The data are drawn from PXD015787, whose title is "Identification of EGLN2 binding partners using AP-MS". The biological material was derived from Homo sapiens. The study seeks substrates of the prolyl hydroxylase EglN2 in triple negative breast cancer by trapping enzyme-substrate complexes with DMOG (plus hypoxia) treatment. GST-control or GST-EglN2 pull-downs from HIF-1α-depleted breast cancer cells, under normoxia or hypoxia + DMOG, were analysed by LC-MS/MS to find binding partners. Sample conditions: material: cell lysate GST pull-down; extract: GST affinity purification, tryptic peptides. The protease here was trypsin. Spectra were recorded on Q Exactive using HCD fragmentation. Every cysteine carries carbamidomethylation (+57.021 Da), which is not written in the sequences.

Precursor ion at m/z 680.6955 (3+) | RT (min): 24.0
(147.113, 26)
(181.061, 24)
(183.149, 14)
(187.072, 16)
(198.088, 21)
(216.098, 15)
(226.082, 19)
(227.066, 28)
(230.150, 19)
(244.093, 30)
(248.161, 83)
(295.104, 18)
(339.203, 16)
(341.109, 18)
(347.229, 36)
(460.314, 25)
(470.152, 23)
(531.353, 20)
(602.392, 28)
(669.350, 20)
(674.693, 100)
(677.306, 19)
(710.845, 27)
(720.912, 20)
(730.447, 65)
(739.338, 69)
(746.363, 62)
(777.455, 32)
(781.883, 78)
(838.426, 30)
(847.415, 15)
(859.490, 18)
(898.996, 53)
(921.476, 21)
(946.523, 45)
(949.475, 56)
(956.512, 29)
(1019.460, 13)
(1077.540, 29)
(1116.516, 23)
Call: QDGGELRPLQSEGAAALVTK
Reliability: confident
Mods: none; Molecular formula: C86H146N26O31; Theoretical neutral mass: 2039.0647 Da; Precursor mass error: -0.0 ppm; Matched intensity: 86%; Species: Homo sapiens; Neutral mass: 2039.065 Da; Stretches of unproven order: G3-E5, R7-Q10, G13-A14
Identified fragments:
ion	m/z
y1	147.11
int GE	187.07
a2	216.10
b2-H2O	226.08
b2-NH3	227.07
y2-H2O	230.15
b2	244.09
y2	248.16
int PLQ	339.20
b4-NH3	341.11
y3	347.23
y4	460.31
b5-NH3	470.15
y5	531.35
y6	602.39
p-H2O+++	674.69
b14-H2O++	710.85
y14++	720.91
y8	730.45
b7-NH3	739.34
b15-H2O++	746.36
y15++	777.46
b16-H2O++	781.88
b17-H2O++	838.43
y9	859.49
y18++	899.00
y10	946.52
b9-NH3	949.48
y19++	956.51
b10-NH3	1077.54